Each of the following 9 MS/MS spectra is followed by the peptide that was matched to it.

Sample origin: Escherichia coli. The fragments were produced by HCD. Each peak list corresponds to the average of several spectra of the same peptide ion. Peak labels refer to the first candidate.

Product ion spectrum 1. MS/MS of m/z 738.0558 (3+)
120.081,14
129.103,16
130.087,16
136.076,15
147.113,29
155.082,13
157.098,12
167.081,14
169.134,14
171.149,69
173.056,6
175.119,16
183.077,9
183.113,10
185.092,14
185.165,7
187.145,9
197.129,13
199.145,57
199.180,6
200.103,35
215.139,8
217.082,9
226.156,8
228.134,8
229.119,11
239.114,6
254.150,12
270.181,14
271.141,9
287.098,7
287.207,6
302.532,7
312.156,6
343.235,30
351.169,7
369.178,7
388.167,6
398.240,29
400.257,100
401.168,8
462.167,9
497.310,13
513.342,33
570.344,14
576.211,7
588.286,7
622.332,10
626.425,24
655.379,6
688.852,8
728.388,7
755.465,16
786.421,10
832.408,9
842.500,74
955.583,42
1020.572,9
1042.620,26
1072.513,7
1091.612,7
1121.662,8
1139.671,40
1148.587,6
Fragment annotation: 400.257: y_4 | 842.500: y_8 | 171.149: a_2 | 199.145: b_2 | 955.583: y_9 | 1139.671: y_11 | 200.103: internal AQ | 513.342: y_5 | 343.235: y_3 | 147.113: y_1 | 398.240: b_4 | 1042.620: y_10 | 626.425: y_6 | 130.087: y_1-NH3 | 129.103: y_1-H2O | 755.465: y_7 | 270.181: b_3 | 185.092: internal PS | 570.344: y_11++ | 167.081: internal PS-H2O | 169.134: internal PV-CO | 197.129: internal PV | 155.082: internal GP | 497.310: b_5 | 157.098: internal PS-CO | 254.150: internal GPV | 786.421: b_8 | 217.082: internal SE | 1121.662: y_11-H2O | 228.134: internal QV | 173.056: internal GD | 655.379: b_7
Ranked matches:
- VVAQVTGMGDN(deam)PSLSELIGPVK	99%
Modified residues: deamidation on N11

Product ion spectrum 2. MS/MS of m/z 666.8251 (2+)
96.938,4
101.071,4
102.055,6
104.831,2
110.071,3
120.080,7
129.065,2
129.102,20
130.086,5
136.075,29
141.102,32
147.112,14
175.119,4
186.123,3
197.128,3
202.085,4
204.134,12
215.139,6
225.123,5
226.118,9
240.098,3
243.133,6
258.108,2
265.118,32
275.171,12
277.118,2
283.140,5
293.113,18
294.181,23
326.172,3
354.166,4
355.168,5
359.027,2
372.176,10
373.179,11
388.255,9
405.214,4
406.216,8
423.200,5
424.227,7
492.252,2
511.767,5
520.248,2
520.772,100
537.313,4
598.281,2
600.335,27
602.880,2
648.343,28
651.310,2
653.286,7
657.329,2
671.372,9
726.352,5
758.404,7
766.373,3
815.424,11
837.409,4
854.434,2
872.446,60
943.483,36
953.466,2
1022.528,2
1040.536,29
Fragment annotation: 520.772: y_12++ | 872.446: y_10 | 943.483: y_11 | 265.118: a_2 | 1040.536: y_12 | 136.075: immonium Y | 600.335: y_6 | 129.102: y_1-H2O | 293.113: b_2 | 147.112: y_1 | 204.134: y_2 | 275.171: y_3 | 815.424: y_9 | 226.118: internal PAG | 388.255: y_4 | 671.372: y_7 | 758.404: y_8 | 102.055: immonium E | 130.086: y_1-NH3 | 511.767: y_12-H2O++ | 283.140: internal PAGG | 101.071: internal AG-CO | 202.085: internal GGS | 186.123: y_2-H2O | 326.172: internal PDI | 129.065: internal AG | 854.434: y_10-H2O | 1022.528: y_12-H2O
Ranked matches:
- YEPAGGSAPDIAGK	99%
Modified residues: none

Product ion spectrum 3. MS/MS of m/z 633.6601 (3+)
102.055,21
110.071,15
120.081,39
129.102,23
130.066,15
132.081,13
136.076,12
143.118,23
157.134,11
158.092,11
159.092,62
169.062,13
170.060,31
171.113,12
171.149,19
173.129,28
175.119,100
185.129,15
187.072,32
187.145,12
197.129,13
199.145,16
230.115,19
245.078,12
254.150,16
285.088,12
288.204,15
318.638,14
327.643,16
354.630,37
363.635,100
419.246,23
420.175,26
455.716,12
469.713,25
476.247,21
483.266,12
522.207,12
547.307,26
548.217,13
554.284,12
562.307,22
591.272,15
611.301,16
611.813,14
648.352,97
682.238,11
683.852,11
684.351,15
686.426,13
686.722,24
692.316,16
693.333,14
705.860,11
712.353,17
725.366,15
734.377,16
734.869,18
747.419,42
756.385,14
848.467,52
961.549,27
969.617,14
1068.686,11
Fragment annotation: 175.119: y_1 | 648.352: y_5 | 848.467: y_7 | 747.419: y_6 | 187.072: b_2 | 961.549: y_8 | 547.307: y_4 | 419.246: y_3 | 102.055: a_1 | 288.204: y_2 | 169.062: b_2-H2O | 705.860: y_12-NH3++ | 158.092: y_1-NH3
Ranked matches:
- EGITATDLVLTVTQMLR with a potassium ion in place of a proton (+37.956 Da); the site is not settled	99%

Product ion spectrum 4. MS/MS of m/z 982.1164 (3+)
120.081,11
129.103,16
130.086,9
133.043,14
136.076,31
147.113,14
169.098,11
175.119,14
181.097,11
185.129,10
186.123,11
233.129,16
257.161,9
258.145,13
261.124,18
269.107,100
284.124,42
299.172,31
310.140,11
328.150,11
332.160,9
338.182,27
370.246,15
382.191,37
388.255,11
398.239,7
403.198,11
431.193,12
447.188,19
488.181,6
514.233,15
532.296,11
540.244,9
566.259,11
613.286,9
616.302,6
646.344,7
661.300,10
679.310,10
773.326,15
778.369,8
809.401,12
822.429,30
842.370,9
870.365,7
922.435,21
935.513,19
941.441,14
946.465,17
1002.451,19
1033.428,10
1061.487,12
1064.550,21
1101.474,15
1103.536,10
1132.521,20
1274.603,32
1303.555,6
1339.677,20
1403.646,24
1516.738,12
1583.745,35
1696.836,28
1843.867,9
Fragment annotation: 284.124: internal PAD | 136.076: immonium Y | 1403.646: y_12 | 922.435: y_16++ | 1132.521: y_9 | 447.188: b_4 | 1002.451: y_17++ | 261.124: b_2 | 946.465: y_7 | 129.103: y_1-H2O | 233.129: a_2 | 370.246: y_3-H2O | 1101.474: b_9 | 133.043: immonium C(cam) | 147.113: y_1 | 941.441: b_8 | 258.145: y_2-NH3 | 809.401: y_6 | 431.193: internal PADF | 1516.738: y_13 | 1061.487: y_8 | 310.140: internal PTE-H2O | 120.081: immonium F | 388.255: y_3 | 328.150: internal PTE | 679.310: internal PADFTF | 130.086: y_1-NH3 | 257.161: y_2-H2O | 1843.867: y_16 | 842.370: b_7 | 613.286: internal PTELGD | 332.160: b_3 | 646.344: y_5 | 488.181: internal C(cam)PTE | 616.302: y_10++
Ranked matches:
- YPADFTFVC(cam)PTELGDVADHYEELQK	99%
Modified residues: carbamidomethylation on C9

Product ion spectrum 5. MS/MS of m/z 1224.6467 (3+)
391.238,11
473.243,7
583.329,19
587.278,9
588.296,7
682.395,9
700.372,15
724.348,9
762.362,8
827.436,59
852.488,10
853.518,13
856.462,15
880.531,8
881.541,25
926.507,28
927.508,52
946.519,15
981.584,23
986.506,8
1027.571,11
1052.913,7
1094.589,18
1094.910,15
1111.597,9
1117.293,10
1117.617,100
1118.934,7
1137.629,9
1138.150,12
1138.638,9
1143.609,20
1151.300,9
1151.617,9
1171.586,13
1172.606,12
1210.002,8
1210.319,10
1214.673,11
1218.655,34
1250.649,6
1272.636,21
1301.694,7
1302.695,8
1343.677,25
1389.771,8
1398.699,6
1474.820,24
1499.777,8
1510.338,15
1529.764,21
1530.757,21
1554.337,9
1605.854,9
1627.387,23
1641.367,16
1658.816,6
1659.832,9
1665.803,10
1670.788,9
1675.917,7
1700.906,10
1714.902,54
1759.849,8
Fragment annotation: 1117.617: y_31+++ | 1714.902: b_32++ | 1218.655: precursor-H2O+++ | 1474.820: y_27++ | 1627.387: y_30++ | 1641.367: b_31++ | 1510.338: y_28++ | 1138.150: y_20++ | 391.238: y_3 | 1138.638: y_20++ isotope | 724.348: b_7 | 1151.617: y_32+++ isotope | 1605.854: b_30++ | 1151.300: y_32+++ | 1499.777: b_28++ | 1389.771: y_12 | 1675.917: y_31++
Ranked matches:
- YGTPPHAGLAFGLDRLTMLLTGTDN(deam)IRDVIAFPK	90%
Modified residues: deamidation on N25

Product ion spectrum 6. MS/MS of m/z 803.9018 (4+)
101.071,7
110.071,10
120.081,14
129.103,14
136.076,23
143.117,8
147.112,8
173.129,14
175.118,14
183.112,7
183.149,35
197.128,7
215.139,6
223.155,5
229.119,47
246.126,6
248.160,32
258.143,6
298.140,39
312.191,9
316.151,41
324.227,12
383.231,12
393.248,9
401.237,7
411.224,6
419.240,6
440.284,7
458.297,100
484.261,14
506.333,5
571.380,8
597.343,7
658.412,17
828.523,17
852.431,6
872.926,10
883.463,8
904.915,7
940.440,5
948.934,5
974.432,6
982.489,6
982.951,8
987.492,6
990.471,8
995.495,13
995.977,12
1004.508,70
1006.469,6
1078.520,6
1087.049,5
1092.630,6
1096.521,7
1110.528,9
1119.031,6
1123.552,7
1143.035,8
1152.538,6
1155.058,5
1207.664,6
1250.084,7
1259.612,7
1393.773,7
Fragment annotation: 458.297: y_4 | 316.151: internal VDT | 298.140: internal VDT-H2O | 248.160: y_2 | 136.076: immonium Y | 828.523: y_8 | 658.412: y_6 | 120.081: immonium F | 129.103: y_1-H2O | 324.227: internal IPI | 312.191: internal PIT | 571.380: y_5 | 147.112: y_1 | 440.284: y_4-H2O | 101.071: immonium Q | 1207.664: y_11 | 1092.630: y_10 | 258.143: internal GIS | 246.126: a_2
Ranked matches:
- C(cam)ITGQVPASMIGTDAFQEVDTYGISIPITK	90%
Modified residues: carbamidomethylation on C1

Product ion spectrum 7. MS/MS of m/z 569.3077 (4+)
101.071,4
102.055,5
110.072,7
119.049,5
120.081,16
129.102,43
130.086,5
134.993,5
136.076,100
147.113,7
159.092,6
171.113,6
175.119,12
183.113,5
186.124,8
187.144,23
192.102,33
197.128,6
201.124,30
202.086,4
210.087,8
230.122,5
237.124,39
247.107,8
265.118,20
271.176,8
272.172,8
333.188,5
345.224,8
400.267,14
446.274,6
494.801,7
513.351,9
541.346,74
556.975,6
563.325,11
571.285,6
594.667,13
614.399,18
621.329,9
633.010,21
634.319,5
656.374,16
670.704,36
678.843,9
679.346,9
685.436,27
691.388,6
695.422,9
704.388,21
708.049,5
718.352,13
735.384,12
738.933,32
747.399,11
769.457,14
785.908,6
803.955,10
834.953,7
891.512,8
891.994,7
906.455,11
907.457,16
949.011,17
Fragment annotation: 136.076: immonium Y | 541.346: y_5 | 237.124: a_2 | 670.704: y_18+++ | 633.010: y_17+++ | 704.388: y_19+++ | 265.118: b_2 | 949.011: y_17++ | 656.374: y_6 | 907.457: b_16-NH3++ | 769.457: y_7 | 594.667: y_16+++ | 175.119: y_1 | 186.124: internal GK | 271.176: y_5++ | 247.107: b_2-H2O | 345.224: y_3 | 834.953: y_15++ | 197.128: internal PV | 171.113: internal IG | 556.975: y_15+++ | 102.055: immonium E | 101.071: immonium Q
Ranked matches:
- YTIDLTERAEQGKLDPVIGR	99%
Modified residues: none

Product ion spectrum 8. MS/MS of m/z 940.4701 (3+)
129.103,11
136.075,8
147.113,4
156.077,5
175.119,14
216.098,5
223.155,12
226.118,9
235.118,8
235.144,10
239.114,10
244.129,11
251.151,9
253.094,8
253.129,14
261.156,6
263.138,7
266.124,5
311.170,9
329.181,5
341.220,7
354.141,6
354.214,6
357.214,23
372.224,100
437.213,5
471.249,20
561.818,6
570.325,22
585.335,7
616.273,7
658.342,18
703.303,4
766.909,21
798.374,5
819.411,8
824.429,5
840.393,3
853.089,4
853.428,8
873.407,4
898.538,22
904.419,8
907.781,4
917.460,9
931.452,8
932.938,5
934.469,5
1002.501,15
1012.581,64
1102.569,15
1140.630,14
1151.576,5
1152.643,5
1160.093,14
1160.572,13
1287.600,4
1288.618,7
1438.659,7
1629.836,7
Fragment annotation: 1012.581: y_9 | 766.909: y_14++ | 1102.569: y_21++ | 1002.501: b_19++ | 1160.093: y_22++ | 1140.630: y_10 | 175.119: y_1 | 239.114: internal TH | 235.144: a_2 | 917.460: y_17++ | 226.118: internal QP | 253.094: internal HD | 136.075: immonium Y | 819.411: y_23+++ | 904.419: b_17++ | 853.428: y_24+++ isotope | 263.138: b_2 | 616.273: b_5 | 341.220: internal IGLG | 1288.618: b_12 isotope | 1629.836: y_15-H2O | 354.141: internal THD | 561.818: y_10-H2O++ | 798.374: b_7-H2O | 934.469: precursor-H2O+++ | 1151.576: y_22-NH3++ | 437.213: b_8++ | 266.124: internal HQ | 824.429: y_15++ | 853.089: y_24+++ | 1287.600: b_12 | 873.407: b_8 | 703.303: b_6 | 840.393: b_16++
Ranked matches:
- VYTHDSIGLGEDGPTHQPVEQIASLR	90%
Modified residues: none

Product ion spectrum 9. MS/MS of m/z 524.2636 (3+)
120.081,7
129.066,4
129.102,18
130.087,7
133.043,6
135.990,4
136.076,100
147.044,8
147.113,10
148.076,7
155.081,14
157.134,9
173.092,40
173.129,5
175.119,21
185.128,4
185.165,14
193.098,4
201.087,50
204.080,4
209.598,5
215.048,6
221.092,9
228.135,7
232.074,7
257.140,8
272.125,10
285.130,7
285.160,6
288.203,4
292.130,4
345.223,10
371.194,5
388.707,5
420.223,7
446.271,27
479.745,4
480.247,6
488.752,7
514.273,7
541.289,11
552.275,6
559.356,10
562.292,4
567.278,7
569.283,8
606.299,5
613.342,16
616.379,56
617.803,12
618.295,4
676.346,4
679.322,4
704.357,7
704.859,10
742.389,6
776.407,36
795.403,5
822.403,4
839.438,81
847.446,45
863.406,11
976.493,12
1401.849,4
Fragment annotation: 136.076: immonium Y | 839.438: y_7 | 175.119: y_1 | 613.342: y_5 | 617.803: y_10-NH3++ | 976.493: y_8 | 704.859: y_12++ isotope | 221.092: b_2 | 420.223: y_7++ | 514.273: y_4 | 704.357: y_12++ | 120.081: immonium F | 488.752: y_8++ | 742.389: y_6 | 285.160: internal GVQ | 193.098: a_2 | 562.292: y_9++ | 479.745: y_8-H2O++ | 822.403: y_7-NH3 | 618.295: y_10-NH3++ isotope
Ranked matches:
- YGVQFHPEVTHTR	99%
Modified residues: none